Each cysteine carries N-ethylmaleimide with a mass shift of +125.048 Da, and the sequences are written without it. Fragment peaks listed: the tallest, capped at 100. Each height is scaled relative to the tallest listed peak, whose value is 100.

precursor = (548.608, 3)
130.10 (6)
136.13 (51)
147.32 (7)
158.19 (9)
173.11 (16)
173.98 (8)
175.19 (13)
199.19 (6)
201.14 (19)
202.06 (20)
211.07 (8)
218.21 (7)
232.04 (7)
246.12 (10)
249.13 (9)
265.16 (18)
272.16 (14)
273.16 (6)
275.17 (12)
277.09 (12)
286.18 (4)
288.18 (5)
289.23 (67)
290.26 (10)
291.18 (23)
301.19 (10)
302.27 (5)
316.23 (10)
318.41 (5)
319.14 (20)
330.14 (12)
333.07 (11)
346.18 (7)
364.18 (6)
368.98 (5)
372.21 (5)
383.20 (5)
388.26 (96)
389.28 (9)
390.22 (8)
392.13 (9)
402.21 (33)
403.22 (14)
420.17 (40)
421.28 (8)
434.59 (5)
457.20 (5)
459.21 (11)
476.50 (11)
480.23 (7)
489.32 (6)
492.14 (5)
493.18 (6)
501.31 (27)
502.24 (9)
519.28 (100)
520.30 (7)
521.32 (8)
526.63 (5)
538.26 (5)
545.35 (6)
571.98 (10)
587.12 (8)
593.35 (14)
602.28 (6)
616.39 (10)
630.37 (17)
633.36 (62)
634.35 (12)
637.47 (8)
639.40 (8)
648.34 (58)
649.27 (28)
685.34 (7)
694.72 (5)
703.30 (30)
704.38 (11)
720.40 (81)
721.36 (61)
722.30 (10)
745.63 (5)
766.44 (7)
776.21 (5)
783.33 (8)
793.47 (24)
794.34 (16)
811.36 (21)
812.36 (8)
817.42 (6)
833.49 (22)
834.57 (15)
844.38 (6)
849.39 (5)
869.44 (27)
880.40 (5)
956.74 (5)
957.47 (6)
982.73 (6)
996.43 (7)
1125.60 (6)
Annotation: 175.19 = y1 +R, 289.23 = y3 +GG, 388.26 = y4 +V, 633.36 = y6 +NM, 720.40 = y7 +S, 833.49 = y8 +L, 996.43 = y9 +Y, 319.14 = b2 +[+42.0106]-LY, 420.17 = b3 +T, 648.34 = b5 +VE, 811.36 = b6 +Y, 272.16 = y3-NH3, 703.30 = y7-NH3, 301.19 = b2-H2O, 402.21 = b3-H2O, 630.37 = b5-H2O, 793.47 = b6-H2O, 291.18 = a2, 501.31 = b4-H2O or y5-H2O, 519.28 = y5 or b4, 136.13 = imm(Y), 389.28 = y4 isotope, 421.28 = b3 isotope, 634.35 = y6 isotope, 649.27 = b5 isotope, 704.38 = y7-NH3 isotope, 794.34 = b6-H2O isotope, 812.36 = b6 isotope, 834.57 = y8 isotope
Proposed peptide: [+42.0106]-LYTVEYLSNMVGGR [80%]

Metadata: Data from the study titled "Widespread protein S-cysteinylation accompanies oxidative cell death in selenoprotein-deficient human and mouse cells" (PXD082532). The study's record names Homo sapiens and Mus musculus. The sample: extract: in-gel tryptic digest. Digestion protease: trypsin. Acquisition: HCD on Orbitrap Fusion Lumos. Fragments were measured at unit resolution, so match them within 0.5 m/z.